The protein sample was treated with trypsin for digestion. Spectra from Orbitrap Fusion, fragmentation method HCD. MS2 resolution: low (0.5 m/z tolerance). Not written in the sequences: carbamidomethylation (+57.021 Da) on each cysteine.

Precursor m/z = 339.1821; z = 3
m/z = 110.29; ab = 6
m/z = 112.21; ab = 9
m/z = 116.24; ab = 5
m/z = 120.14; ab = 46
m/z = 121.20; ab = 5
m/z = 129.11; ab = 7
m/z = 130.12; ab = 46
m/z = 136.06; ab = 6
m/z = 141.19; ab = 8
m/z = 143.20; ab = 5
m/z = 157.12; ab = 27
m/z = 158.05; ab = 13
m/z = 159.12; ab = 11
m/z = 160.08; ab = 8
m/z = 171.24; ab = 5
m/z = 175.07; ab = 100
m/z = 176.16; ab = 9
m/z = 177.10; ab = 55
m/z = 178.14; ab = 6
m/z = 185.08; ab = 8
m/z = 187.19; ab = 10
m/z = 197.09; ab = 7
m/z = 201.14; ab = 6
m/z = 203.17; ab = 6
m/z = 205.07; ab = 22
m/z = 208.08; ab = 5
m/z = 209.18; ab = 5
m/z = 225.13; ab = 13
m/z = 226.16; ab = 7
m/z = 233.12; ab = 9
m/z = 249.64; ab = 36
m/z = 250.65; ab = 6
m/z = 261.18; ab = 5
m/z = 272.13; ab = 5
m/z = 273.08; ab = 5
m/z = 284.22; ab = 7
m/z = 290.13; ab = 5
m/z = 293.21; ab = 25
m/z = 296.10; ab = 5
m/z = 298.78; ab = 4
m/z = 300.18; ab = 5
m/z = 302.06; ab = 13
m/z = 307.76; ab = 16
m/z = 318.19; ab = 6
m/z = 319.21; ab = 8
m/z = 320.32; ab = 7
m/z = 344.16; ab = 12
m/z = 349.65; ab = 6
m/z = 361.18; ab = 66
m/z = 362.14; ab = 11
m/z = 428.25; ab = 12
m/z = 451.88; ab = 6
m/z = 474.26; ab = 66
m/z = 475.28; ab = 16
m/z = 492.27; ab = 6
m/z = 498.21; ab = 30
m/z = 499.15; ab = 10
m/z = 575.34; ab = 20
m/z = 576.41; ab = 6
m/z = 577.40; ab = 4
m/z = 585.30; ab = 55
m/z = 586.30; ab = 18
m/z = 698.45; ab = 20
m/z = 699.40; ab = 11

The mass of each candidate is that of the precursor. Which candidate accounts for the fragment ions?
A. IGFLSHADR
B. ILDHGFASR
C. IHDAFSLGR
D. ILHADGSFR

Final answer: A, IGFLSHADR. Count of matched b and y ions: 12 for A, 2 for B, 4 for C and 3 for D.

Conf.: 0.99
Fragment ions:
120.14,F immonium
143.20,a2
157.12,y1-H2O
171.24,b2
175.07,y1
249.64,y4++
272.13,y2-H2O
290.13,y2
293.21,y5++
300.18,b3-H2O
318.19,b3
319.21,b6-H2O++
344.16,y3-NH3
349.65,y6++
361.18,y3
362.14,y3 isotope
451.88,y8++
498.21,y4
499.15,y4 isotope
585.30,y5
586.30,y5 isotope
698.45,y6
699.40,y6 isotope